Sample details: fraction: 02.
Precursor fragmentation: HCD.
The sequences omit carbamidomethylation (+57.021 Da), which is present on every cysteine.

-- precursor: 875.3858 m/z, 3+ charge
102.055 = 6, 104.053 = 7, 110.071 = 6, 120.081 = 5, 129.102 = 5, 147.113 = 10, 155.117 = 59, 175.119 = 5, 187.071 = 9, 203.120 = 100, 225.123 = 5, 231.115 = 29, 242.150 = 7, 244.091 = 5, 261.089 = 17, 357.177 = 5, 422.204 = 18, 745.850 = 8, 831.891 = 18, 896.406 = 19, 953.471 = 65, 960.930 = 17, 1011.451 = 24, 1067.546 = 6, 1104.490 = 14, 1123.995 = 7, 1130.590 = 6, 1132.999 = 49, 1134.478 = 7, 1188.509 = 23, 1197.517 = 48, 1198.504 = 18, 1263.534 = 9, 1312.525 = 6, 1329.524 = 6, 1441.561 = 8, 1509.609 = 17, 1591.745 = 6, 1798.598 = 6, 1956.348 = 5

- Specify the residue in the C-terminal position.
  Residue: lysine (K).

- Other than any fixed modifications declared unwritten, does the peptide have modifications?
  Negative.

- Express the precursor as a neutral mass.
  Neutral mass = 3 × (m/z − 1.00728) = 2623.136 Da.

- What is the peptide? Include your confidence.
  VMEGGETEEATGDDHLPFTSVGSMK (prob. 99%)

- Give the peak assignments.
  147.113 y1+ | 422.204 y4+ | 953.471 y9+ | 745.850 y14++ | 1591.745 y15+ | 831.891 y16++ | 896.406 y17++ | 960.930 y18++ | 1011.451 y19++ | 1104.490 y21++ | 1132.999 y22++ | 1197.517 y23++ | 231.115 b2+ | 129.102 y1-H2O+ | 1123.995 y22-H2O++ | 1188.509 y23-H2O++ | 203.120 a2+ | 187.071 int EG | 244.091 int EGG | 261.089 int ME | 102.055 E immonium | 104.053 M immonium | 110.071 H immonium | 120.081 F immonium

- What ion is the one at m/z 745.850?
  m/z: 745.850 | Ion: y14++ | Description: the last 14 residues (GDDHLPFTSVGSMK), charge 2+

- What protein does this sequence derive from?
  Beta/gamma crystallin domain-containing protein 1 (CRYBG1, Q9Y4K1), residues 1651 to 1675.

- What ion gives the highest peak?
  The ion a2+ gives the peak at m/z 203.120; it corresponds to the first 2 residues (VM), charge 1+, minus CO.

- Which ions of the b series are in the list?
  b2.